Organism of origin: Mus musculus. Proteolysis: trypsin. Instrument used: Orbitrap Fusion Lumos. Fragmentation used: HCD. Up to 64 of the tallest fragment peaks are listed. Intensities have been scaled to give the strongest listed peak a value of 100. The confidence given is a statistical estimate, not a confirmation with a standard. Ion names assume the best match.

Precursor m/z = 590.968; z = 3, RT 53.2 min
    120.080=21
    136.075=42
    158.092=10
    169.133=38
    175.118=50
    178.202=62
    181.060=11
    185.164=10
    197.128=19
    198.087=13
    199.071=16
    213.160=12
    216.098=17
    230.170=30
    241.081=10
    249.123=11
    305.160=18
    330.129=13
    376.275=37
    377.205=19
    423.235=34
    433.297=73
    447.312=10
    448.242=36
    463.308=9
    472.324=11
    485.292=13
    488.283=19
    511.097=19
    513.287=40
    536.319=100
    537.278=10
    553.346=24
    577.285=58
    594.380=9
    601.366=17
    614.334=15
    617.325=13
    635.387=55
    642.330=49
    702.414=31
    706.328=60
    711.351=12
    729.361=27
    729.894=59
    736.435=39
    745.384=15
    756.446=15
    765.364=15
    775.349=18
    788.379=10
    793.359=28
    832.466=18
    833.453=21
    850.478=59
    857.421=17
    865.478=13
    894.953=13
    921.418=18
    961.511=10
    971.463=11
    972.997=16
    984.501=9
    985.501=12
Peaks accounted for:
- 175.12: y1
- 423.24: y3
- 536.32: y4
- 635.39: y5
- 736.44: y6
- 850.48: y7
- 377.21: b1
- 448.24: b2
- 577.29: b3
- 706.33: b4
- 793.36: b5
- 921.42: b6
- 158.09: y1-NH3
- 305.16: y2-NH3
- 832.47: y7-H2O
- 833.45: y7-NH3
- 961.51: y8-NH3
- 513.29: b3-CH4SO
- 642.33: b4-CH4SO
- 729.36: b5-CH4SO
- 775.35: b5-H2O
- 857.42: b6-CH4SO
- 971.46: b7-CH4SO
- 765.36: a5
- 185.16: internal VL-CO
- 198.09: internal SQ-H2O
- 213.16: internal VL
- 216.10: internal SQ
- 249.12: internal TF
- 330.13: internal AEE
- 120.08: Imm-F
- 230.17: whole tag
Best hit: (tmt)-M(ox)AEESQNTVLTFR [high]
Modified residues: a TMT 6/10/11-plex tag on the N-terminus and oxidation on M1 | Calculated monoisotopic mass: 1769.8821 Da | Explained intensity: 58% | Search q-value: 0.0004 | Protein's organism: Mus musculus